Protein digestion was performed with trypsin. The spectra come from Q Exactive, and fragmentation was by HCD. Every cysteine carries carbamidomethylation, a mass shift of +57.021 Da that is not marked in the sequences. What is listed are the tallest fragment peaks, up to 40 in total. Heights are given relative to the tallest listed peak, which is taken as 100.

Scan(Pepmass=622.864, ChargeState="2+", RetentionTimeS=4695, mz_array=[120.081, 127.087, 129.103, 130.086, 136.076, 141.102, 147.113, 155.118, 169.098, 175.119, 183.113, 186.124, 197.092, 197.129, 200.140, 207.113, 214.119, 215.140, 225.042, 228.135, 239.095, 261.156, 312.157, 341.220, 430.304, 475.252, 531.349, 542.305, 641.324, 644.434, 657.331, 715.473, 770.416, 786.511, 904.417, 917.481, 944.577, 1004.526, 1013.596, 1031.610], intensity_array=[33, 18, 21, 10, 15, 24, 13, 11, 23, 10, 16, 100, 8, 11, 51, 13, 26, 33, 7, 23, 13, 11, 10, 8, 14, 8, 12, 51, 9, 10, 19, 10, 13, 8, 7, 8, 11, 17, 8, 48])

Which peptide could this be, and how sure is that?
NVSGTAALTGILK
Probability: 0.99

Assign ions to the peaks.
129.103 [y1-18]; 130.086 [y1-17]; 147.113 [y1]; 186.124 [a2]; 197.092 [b2-17]; 214.119 [b2]; 430.304 [y4]; 531.349 [y5]; 644.434 [y6]; 715.473 [y7]; 786.511 [y8]; 944.577 [y10]; 1013.596 [y11-18]; 1031.610 [y11]

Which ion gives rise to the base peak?
The peak at m/z 186.124 is assigned to a2, which represents the first 2 residues (NV), charge 1+, minus CO.

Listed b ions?
b2.

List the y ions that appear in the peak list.
y1, y4, y5, y6, y7, y8, y10 and y11.